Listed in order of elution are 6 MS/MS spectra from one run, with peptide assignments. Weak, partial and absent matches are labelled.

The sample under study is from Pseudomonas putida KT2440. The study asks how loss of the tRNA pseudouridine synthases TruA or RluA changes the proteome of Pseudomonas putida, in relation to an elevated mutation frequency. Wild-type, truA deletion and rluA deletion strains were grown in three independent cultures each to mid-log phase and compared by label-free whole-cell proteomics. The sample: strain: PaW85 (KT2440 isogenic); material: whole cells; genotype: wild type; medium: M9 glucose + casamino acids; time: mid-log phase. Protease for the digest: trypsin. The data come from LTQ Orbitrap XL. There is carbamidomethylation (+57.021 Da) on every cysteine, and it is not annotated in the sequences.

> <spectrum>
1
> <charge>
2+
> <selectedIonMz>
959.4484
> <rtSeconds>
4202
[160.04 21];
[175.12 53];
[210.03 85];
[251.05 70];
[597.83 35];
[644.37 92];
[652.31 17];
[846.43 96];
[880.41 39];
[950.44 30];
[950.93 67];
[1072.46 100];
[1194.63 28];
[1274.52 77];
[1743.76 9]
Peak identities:
mz,ion
175.12,y1 +R
644.37,y5
846.43,y7 +SD
1072.46,b10
1274.52,b12 +SD
1743.76,b16
950.44,prec-H2O²⁺
950.93,prec-NH3²⁺
Peptide call: AANEQGRTEDSDNLLER
Chance of being right: 60%
Other contenders: another sequence or form [40%]

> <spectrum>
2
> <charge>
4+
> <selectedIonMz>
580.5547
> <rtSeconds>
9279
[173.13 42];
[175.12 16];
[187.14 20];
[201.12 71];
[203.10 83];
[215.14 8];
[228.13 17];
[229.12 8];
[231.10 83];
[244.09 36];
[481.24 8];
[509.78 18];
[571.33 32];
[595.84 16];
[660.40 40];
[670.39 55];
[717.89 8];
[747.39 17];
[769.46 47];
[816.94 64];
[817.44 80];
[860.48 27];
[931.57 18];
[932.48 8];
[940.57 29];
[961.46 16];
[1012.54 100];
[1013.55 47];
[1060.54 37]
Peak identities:
mz,ion
175.12,y1 +R
747.39,y6
860.48,y7 +I
595.84,y10²⁺ +AMK
717.89,y12²⁺ +MI
816.94,y14²⁺ +PT
231.10,b2 +TE
203.10,a2
817.44,y14²⁺ 13C
Peptide call: TELSANAPTMIAMKIDTDKIR
Chance of being right: 90%

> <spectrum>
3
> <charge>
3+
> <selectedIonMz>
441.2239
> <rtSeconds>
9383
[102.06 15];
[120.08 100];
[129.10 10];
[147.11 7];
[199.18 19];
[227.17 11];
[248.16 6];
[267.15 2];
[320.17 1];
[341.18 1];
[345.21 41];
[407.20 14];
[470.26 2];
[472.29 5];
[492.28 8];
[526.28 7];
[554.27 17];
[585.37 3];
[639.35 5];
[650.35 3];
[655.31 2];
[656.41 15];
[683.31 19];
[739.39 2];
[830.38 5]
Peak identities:
mz,ion
147.11,y1 +K
248.16,y2 +T
345.21,y3 +P
492.28,y4 +F
639.35,y5 +F
320.17,b2 +RY
407.20,b3 +S
554.27,b4 +F
683.31,b5 +E
830.38,b6 +F
129.10,y1-H2O
526.28,a4
655.31,a5
102.06,immonium E
120.08,immonium F
Peptide call: RYSFEFFPTK
Chance of being right: 99%

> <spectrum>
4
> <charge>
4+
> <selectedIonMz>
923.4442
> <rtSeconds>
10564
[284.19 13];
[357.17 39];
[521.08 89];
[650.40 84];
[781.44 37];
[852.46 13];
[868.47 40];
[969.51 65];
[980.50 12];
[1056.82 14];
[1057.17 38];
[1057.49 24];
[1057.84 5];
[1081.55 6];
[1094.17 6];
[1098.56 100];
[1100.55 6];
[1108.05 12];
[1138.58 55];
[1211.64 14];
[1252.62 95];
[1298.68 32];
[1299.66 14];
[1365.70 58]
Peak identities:
mz,ion
650.40,y6
781.44,y7 +M
868.47,y8 +S
969.51,y9 +T
1098.56,y10 +E
1211.64,y11 +I
1298.68,y12 +S
284.19,b3 +AVL
357.17,internal LQD
Peptide call: AVLQDLTCDSDGKINQYVDEQSIETSMPVHAVK
Chance of being right: 90%

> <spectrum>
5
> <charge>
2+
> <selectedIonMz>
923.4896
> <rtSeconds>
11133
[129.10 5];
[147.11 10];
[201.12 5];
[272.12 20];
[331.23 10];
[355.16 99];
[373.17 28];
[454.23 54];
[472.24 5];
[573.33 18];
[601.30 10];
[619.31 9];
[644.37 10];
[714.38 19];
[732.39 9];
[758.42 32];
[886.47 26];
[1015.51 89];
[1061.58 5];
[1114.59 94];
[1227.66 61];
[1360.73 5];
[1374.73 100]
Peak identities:
mz,ion
147.11,y1 +K
331.23,y3 +AL
573.33,y5 +NQ
644.37,y6 +A
758.42,y7 +N
886.47,y8 +Q
1015.51,y9 +E
1114.59,y10 +V
1227.66,y11 +L
1374.73,y12 +F
272.12,b3 +DGV
373.17,b4 +T
472.24,b5 +V
619.31,b6 +F
732.39,b7 +L
129.10,y1-H2O
355.16,b4-H2O
454.23,b5-H2O
601.30,b6-H2O
714.38,b7-H2O
201.12,internal VT
Peptide call: DGVTVFLVEQNANQALK
Chance of being right: 99%

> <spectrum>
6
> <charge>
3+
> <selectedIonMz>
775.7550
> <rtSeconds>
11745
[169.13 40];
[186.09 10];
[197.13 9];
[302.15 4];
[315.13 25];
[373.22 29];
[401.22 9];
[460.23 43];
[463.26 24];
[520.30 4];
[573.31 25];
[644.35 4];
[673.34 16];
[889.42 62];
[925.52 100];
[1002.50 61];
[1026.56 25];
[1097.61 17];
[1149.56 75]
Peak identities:
mz,ion
644.35,y6
925.52,y9 +PAL
463.26,y9²⁺
1026.56,y10 +T
1097.61,y11 +A
186.09,b2 +AN
315.13,b3 +E
Peptide call: ANELYVSPGLALATPALQQAAAR
Chance of being right: 90%